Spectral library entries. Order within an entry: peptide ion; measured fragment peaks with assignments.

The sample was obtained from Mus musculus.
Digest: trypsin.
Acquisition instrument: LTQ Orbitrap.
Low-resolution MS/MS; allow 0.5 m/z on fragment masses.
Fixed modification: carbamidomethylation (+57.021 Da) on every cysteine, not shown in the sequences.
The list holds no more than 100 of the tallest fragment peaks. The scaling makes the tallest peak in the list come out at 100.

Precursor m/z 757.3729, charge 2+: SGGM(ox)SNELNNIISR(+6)
268.2	24	y2
343.2	5	?
377.2	5	?
381.4	51	y3
414.4	6	?
445.3	5	?
446.3	4	?
462.4	6	?
463.2	10	?
484.3	5	?
489.9	9	?
491.2	19	?
494.6	22	y4
497.1	4	?
502.4	9	?
506.9	5	?
515.2	5	?
529.5	5	?
530.5	4	?
533.2	5	b6-NH3
550.1	5	?
576.4	6	?
577.3	5	?
584.7	5	?
587.4	5	?
604.4	10	?
608.5	32	y5
641.3	5	?
642.5	8	?
644.4	12	?
647.6	4	?
649.0	4	?
650.6	4	?
657.1	15	y11++
660.5	5	?
661.5	8	?
662.3	10	b7-NH3
676.8	5	?
679.4	6	b7
682.5	5	?
683.5	12	?
684.6	5	?
685.6	13	y12++
693.6	5	?
700.0	6	?
704.7	5	?
705.6	4	?
707.5	5	?
712.5	6	?
713.6	14	?
714.5	10	?
715.8	8	?
716.8	21	?
717.6	6	?
721.2	9	?
722.6	52	y6
725.6	32	?
726.7	9	?
730.4	7	?
731.2	12	?
735.0	9	?
735.7	13	?
736.3	6	?
738.6	17	?
739.7	70	?
740.6	15	?
748.2	100	precursor-H2O++
749.0	28	?
774.4	5	b8-H2O
775.3	10	b8-NH3
792.2	13	?
835.6	49	y7
889.4	7	b9-NH3
906.7	5	?
947.6	4	y8-NH3
964.8	27	y8
986.4	5	?
1003.6	6	?
1010.5	5	?
1012.0	14	?
1012.8	39	?
1020.5	12	b10
1052.8	7	?
1078.7	16	y9
1098.4	7	?
1099.5	8	?
1115.5	15	b11-H2O
1116.5	31	b11-NH3
1127.5	12	?
1133.4	32	b11
1149.7	4	?
1161.5	5	?
1165.7	32	y10
1211.8	7	?
1212.5	5	?
1228.5	11	?
1229.6	22	b12-NH3
1246.5	27	?
1316.4	5	?
1333.5	7	?
Probability: 99%